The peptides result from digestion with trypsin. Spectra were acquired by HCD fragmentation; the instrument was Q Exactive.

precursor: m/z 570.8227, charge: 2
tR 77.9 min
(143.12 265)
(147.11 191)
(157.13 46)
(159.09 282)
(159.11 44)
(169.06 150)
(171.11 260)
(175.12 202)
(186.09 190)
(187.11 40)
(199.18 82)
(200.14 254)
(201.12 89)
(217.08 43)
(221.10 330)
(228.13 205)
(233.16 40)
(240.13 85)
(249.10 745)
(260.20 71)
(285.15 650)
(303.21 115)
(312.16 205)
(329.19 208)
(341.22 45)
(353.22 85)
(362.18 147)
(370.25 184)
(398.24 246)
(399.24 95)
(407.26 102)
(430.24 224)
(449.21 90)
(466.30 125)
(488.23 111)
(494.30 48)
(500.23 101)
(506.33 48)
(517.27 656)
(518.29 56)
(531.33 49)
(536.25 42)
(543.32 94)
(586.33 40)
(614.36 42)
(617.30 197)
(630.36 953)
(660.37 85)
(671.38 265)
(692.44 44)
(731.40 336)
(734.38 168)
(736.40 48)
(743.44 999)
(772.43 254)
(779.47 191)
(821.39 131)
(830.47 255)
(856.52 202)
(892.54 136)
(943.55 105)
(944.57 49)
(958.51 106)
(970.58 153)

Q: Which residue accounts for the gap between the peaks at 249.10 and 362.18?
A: The difference is 113.08, which corresponds to leucine or isoleucine (L/I), residue mass 113.08.

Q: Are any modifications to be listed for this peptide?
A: Yes, cyclisation to pyroglutamate on the N-terminus.

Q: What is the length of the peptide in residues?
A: Residues: 10.

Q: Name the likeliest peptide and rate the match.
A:
  (pyro)-QHLSSVVFIK: 99%

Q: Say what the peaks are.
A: 147.11 [y1], 260.20 [y2], 407.26 [y3], 506.33 [y4], 692.44 [y6], 779.47 [y7], 892.54 [y8], 249.10 [b2], 362.18 [b3], 449.21 [b4], 536.25 [b5], 734.38 [b7], 617.30 [b6-H2O], 221.10 [a2]
Apparently also in the isolation window: GQFSTDELVAEVEKR (3+), giving 175.12 [y1], 186.09 [b2], 303.21 [y2], 531.33 [y4], 660.37 [y5], 731.40 [y6], 830.47 [y7], 943.55 [y8]